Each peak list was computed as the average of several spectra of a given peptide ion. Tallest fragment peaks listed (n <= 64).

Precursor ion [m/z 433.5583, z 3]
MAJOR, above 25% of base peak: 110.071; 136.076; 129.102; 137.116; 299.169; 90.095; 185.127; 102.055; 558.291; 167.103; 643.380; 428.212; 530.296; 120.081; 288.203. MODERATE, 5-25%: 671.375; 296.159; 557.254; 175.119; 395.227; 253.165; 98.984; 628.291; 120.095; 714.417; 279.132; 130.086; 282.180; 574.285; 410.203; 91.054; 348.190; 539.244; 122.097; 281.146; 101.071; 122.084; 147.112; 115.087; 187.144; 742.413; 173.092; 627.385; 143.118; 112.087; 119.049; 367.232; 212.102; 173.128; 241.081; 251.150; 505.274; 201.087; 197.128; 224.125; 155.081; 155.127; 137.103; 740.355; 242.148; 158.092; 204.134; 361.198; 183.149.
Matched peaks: Y immonium 136.08 | y3 299.17 | y1 185.13 | a1 102.06 | b4 558.29 | a5 643.38 | y4 428.21 | a4 530.30 | b5 671.38 | b2 296.16 | y5 557.25 | b3 395.23 | y6 628.29 | a6 714.42 | y5^2 279.13 | y4-18 410.20 | internal YLA 348.19 | y5-18 539.24 | b6 742.41 | a3 367.23 | y2 242.15
Proposed sequence: ER[+10.0083]VYLAEEGGR[+10.0083] - 0.99
PTMs: a heavy SILAC label on R2 and a heavy SILAC label on R11
Calculated monoisotopic mass: 1297.6530 Da
Matched intensity: 45%
Protein: Protease 7 (ompT, P09169)
Position in protein: 47-57
Protein's organism: Escherichia coli

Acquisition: Source species: Escherichia coli. Fragmented by HCD.